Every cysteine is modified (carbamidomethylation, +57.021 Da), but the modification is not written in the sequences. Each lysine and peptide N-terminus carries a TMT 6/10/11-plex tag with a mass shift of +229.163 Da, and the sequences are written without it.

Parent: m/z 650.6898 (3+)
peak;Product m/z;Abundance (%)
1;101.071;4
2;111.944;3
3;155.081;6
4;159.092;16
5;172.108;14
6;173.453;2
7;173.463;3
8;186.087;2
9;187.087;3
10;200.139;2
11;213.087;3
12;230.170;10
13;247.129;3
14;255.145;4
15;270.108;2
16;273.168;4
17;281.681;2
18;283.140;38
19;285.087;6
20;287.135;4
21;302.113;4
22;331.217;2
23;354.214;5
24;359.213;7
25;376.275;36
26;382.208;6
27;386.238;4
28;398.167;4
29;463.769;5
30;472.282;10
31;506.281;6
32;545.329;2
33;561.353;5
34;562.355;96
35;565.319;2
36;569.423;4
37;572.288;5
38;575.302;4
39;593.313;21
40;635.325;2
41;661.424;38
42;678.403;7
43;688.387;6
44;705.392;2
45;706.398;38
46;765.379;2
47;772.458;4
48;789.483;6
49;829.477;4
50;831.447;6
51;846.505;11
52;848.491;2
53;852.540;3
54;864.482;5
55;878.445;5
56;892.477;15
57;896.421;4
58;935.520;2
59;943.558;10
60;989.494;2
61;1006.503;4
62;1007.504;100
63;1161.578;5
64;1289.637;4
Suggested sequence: EFSLWDPGQVWK, probability 99%
Mods: only the fixed ones | Molecular formula: C88[13C]8H138N18[15N]2O23 | Precursor error: +1.2 ppm | Bonds covered: 11 of 11 | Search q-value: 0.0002 | From protein: RIB43A-like with coiled-coils protein 1 (RIBC1, Q8N443) | Location: 110-121 | Precursor neutral mass: 1949.048 Da | Order taken from the database: none
Assignments:
101.071 Imm-Q
155.081 PG internal
159.092 Imm-W
186.087 GQ internal
213.087 DP internal
230.170 cleaved tag
270.108 DPG internal
273.168 y2-17^2
281.681 y2^2
283.140 PGQ internal
302.113 WD internal
331.217 y3^2
359.213 b1
376.275 y1
382.208 PGQV internal
398.167 DPGQ internal
463.769 y6-17^2
472.282 y6^2
506.281 b2
545.329 y2-17
562.355 y2
565.319 a3
575.302 b3-18
593.313 b3
661.424 y3
678.403 a4
688.387 b4-18
706.398 b4
772.458 y4-17
789.483 y4
829.477 y5-17
846.505 y5
864.482 a5
892.477 b5
943.558 y6
989.494 b6-18
1007.504 b6
1161.578 b8
1289.637 b9

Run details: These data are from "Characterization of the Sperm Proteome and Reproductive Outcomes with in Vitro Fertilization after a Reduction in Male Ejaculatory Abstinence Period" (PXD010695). Species of origin: Homo sapiens. Recorded for this sample: material: sperm from semen; clinical group: normal. Proteins were proteolysed with trypsin. Mass spectrometer Orbitrap Fusion, fragmentation HCD.